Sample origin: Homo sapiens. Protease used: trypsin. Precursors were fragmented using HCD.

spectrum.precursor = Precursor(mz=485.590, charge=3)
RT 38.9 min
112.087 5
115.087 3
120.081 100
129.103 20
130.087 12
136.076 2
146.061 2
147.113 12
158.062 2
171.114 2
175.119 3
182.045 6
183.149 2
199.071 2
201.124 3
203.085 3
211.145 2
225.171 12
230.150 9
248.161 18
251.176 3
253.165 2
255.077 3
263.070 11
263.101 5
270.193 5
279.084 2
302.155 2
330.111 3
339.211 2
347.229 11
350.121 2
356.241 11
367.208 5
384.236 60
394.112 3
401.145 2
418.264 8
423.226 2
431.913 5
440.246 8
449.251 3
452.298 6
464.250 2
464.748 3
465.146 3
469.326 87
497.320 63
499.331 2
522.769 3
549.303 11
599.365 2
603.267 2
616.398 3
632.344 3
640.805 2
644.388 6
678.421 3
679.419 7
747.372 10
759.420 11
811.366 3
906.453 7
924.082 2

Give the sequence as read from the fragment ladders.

The uncharged mass of the precursor at m/z 485.590 (3+) is 1453.748 Da.

Series: y; read from: C-terminus; start: water plus a proton (19.018):
y1 147.113: +128.095 = K
y2 248.161: +101.048 = T
y3 347.229: +99.068 = V
y4 418.264: +71.035 = A
y5 549.303: +131.039 = M
y7 811.366: +262.063 = perhaps D + M(+15.99), or M + M (order unknown)
From the end of the y ladder to the whole peptide (MH+): 643.39 = a gap of unknown composition

In the b series, reading runs from the N-terminus and begins at a proton (1.007):
b2 270.193: +269.186 = perhaps L/I + R (order unknown)
b3 384.236: +114.043 = N
b4 497.320: +113.084 = L/I
b5 644.388: +147.068 = F
b6 759.420: +115.032 = D
b7 906.453: +147.033 = M(+15.99)

From these steps alone: [269.186]NLFDM(+15.99)MAVTK. L stands for leucine or isoleucine, which have the same mass.

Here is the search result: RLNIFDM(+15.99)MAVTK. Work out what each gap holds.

The gap of 269.186 is RL, calculated 269.185.
Peptide mass: 1453.742 Da (calculated).

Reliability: 0.99
Interpreted peaks:
ion	m/z
Imm-F	120.081
a4	469.326
b4	497.320
b3	384.236
y1-H2O	129.103
y2	248.161
y1	147.113
y1-NH3	130.087
internal DM(+15.99)	263.070
y3	347.229
b6	759.420
y5	549.303
a3	356.241
y7-CH4SO	747.372
y2-H2O	230.150
y4	418.264
b7	906.453
b5	644.388
internal FD	263.101
b3-NH3	367.208
b2	270.193
Imm-R-NH3	112.087
internal DM(+15.99)M	394.112
y6-CH4SO	632.344
a5	616.398
y7	811.366
internal DM(+15.99)MA	465.146
y4-NH3^2	201.124
internal MA	203.085
internal M(+15.99)M	279.084
internal M(+15.99)MA	350.121
b2-NH3	253.165
internal AV	171.114
internal MAV	302.155